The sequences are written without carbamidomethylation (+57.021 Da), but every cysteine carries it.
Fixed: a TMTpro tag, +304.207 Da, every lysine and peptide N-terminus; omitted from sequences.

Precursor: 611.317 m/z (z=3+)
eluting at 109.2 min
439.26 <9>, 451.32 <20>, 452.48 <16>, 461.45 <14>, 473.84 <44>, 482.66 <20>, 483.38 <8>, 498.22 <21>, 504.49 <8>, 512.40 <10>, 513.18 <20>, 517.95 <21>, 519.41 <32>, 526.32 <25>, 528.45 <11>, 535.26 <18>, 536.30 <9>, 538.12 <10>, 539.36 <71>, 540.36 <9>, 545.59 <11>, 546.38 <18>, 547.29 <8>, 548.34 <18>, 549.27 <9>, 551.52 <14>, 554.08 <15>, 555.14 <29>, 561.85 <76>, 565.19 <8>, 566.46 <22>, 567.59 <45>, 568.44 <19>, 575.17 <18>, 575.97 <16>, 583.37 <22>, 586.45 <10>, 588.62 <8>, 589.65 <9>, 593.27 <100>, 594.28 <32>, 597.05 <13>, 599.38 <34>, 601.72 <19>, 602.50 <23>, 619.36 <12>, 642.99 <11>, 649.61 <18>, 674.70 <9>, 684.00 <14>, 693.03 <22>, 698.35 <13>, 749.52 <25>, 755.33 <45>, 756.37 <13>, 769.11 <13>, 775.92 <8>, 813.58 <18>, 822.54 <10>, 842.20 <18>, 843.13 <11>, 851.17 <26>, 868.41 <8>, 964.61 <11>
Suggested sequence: GWAPTFLGYSMQGL
Confidence in the match: highly likely
Modifications: only the fixed ones
Molecular formula: C80[13C]7H127N17[15N]2O22S
Monoisotopic mass: 1830.9299 Da
Explained intensity: 27%
Backbone bonds with an ion: 9 of 13
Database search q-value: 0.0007
Source protein: Solute carrier family 25 member 3 (SLC25A3, Q00325)
Residues: 122-135
Organism: Homo sapiens
Observed mass: 1830.929 Da
Cleavage: one end was not made by the enzyme
Assigned peaks:
y(5): 535.26
y(6): 698.35
y(7): 755.33
y(8): 868.41
b(2): 548.34
b(3): 619.36
b(6): 964.61
b(7)(2+): 539.36
b(8)(2+): 567.59
b(9)(2+): 649.61
b(10)(2+): 693.03
b(12)(2+): 822.54
b(13)(2+): 851.17
y(5) 13C: 536.30
b(2) 13C: 549.27
y(7) 13C: 756.37

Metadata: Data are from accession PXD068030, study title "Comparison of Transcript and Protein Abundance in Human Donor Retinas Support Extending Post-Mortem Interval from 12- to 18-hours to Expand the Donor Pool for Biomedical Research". The sample material stems from Homo sapiens. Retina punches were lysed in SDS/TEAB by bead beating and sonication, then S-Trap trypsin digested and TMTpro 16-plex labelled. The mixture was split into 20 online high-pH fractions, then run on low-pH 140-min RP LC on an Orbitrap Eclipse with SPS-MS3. Sample details: material: retina (macular punch inferior to fovea); mixed in multiplex: post-mortem interval 12 h and 18 h, 7 donors; fraction: high pH fraction 32% acetonitrile. Cleavage enzyme: trypsin. Spectra were acquired by CID fragmentation; the instrument was Orbitrap Eclipse. Fragments were measured at unit resolution, so match them within 0.5 m/z.